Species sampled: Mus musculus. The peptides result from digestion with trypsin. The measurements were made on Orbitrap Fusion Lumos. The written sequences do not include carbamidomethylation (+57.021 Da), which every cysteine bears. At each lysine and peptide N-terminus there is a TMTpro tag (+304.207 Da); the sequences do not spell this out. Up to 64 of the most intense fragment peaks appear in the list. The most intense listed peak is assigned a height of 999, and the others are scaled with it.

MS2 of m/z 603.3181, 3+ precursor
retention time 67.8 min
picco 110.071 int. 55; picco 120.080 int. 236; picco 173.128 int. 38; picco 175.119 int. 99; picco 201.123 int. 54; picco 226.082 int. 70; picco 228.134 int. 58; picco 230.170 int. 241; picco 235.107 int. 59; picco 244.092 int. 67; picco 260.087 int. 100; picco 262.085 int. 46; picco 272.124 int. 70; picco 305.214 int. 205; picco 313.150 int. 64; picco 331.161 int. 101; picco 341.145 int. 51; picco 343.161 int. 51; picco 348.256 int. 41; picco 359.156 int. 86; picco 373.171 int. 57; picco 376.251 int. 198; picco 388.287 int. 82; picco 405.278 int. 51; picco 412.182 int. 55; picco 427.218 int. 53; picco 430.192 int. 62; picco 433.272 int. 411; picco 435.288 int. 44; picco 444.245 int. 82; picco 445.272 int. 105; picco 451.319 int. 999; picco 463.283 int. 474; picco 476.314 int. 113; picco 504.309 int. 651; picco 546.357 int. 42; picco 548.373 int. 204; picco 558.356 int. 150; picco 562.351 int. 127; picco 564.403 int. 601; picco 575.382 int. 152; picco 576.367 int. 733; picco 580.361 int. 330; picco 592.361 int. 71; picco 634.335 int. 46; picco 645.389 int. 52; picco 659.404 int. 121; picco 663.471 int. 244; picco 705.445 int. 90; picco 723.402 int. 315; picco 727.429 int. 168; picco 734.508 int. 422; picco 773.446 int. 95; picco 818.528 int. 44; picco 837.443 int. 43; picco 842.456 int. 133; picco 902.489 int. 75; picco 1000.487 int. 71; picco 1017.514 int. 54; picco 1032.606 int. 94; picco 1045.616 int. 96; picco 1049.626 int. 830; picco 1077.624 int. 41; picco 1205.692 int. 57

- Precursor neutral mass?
  1806.932 Da, the result of (m/z minus 1.00728) times 3.

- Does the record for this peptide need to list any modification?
  Reportable modification: yes; oxidation on M4.

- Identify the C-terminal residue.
  That is lysine (K).

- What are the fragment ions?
  y1 451.319, y2 580.361, y3 727.429, y4 842.456, b1 376.251, b2 463.283, b3 576.367, b4 723.402, b5 837.443, y2-H2O 562.351, b2-H2O 445.272, b3-H2O 558.356, b4-CH4SO 659.404, b5-CH4SO 773.446, b6-CH4SO 902.489, b7-CH4SO 1017.514, a1 348.256, a2 435.288, a3 548.373, int SL-CO 173.128, int SL 201.123, int NE-H2O 226.082, int NE 244.092, int M(ox)N 262.085, imm. F 120.080, cleaved tag 305.214

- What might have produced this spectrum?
  * ASLM(ox)NEDFEK | 0.99